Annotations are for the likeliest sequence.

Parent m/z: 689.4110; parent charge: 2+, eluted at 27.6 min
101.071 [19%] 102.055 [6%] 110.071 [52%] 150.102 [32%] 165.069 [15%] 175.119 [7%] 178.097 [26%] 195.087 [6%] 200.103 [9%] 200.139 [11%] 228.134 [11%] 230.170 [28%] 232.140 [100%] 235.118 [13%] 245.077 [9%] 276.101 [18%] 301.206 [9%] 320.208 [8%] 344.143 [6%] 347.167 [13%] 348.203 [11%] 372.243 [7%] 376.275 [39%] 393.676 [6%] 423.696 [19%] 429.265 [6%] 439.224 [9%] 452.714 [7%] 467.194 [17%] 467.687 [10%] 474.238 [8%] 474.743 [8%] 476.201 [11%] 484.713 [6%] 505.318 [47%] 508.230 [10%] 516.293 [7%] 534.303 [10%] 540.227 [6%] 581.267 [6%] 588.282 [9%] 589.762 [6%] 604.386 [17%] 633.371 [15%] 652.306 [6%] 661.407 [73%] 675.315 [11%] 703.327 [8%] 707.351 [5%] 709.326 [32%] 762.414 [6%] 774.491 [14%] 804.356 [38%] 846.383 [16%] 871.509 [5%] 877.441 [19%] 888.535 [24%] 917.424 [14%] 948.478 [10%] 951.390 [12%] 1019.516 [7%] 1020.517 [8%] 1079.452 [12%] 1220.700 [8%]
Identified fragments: 102.06 = imm. E, 230.17 = whole tag, 301.21 = b1, 372.24 = b2, 376.28 = y1, 429.27 = b3
Interpretation: [+229.1629]-AAGPEYAIK[+229.1629], probable, 90%
Calculated monoisotopic mass: 1376.8069 Da
Error: +0.4 ppm
Intensity explained: 9%
Backbone bonds with an ion: 4 of 8
Precursor neutral mass: 1376.807 Da
Residues whose order the peaks leave open: P4-I8
Probable co-eluting peptide: [+229.1629]-EDNSEM[+15.9949]QVNLGVEK[+229.1629] (3+), giving 474.24 = b2, 505.32 = y2, 588.28 = b3, 604.39 = y3, 661.41 = y4, 675.32 = b4, 774.49 = y5, 804.36 = b5, 888.54 = y6, 951.39 = b6, 1079.45 = b7

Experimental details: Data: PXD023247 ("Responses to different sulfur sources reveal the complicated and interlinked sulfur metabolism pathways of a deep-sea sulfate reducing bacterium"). The sample under study is from Oceanidesulfovibrio marinus. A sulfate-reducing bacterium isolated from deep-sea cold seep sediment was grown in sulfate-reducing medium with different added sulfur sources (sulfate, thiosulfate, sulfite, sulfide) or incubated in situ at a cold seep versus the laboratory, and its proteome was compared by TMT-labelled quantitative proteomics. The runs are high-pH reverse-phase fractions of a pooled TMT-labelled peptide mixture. Conditions of this sample: run type: fraction series; strain: CS1; material: cells. The proteins had been digested by trypsin. MS instrument: Q Exactive Plus | fragmentation: HCD.